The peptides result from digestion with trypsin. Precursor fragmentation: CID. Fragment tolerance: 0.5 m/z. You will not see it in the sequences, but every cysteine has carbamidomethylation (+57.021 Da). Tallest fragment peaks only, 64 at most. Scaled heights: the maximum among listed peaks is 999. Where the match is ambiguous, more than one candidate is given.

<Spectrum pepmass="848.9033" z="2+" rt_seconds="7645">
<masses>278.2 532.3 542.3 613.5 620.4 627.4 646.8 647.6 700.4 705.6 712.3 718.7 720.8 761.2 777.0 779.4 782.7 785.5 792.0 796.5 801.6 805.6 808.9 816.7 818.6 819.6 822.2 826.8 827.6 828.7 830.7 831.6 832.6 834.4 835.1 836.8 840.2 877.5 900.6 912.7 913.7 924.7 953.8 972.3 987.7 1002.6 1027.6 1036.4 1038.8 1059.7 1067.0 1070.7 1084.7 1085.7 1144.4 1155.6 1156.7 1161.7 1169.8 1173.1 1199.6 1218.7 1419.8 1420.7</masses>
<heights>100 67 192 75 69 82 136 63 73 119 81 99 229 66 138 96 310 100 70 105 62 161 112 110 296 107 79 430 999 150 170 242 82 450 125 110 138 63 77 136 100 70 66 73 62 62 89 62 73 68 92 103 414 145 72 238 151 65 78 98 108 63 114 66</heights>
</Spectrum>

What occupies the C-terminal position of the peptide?
K, that is, lysine.

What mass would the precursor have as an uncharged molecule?
It comes to 1695.792 Da, via (m/z − 1.00728) × 2.

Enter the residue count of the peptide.
A total of 15 residues.

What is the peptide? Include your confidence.
1. [Carbamyl]-TIFHAGDTALFSDMK (prob. 85%)

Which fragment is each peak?
- 278.2: y2+
- 542.3: b4+
- 613.5: b5+
- 627.4: y5+
- 720.8: y13++
- 777.0: y14++
- 785.5: b7+
- 840.2: precursor-H2O++
- 912.7: y8+
- 913.7: y8+ M+1
- 1027.6: y9+
- 1070.7: b10+
- 1084.7: y10+
- 1085.7: y10+ M+1
- 1155.6: y11+
- 1156.7: y11+ M+1
- 1199.6: b11-H2O+
- 1419.8: b13+
- 1420.7: b13+ M+1

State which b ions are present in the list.
b4, b5, b7, b10 and b13.

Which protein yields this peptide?
UPF0173 metal-dependent hydrolase YtkL (ytkL, Q795U4), residues 137 to 151.

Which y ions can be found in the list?
y2, y5, y8, y9, y10, y11, y13 and y14.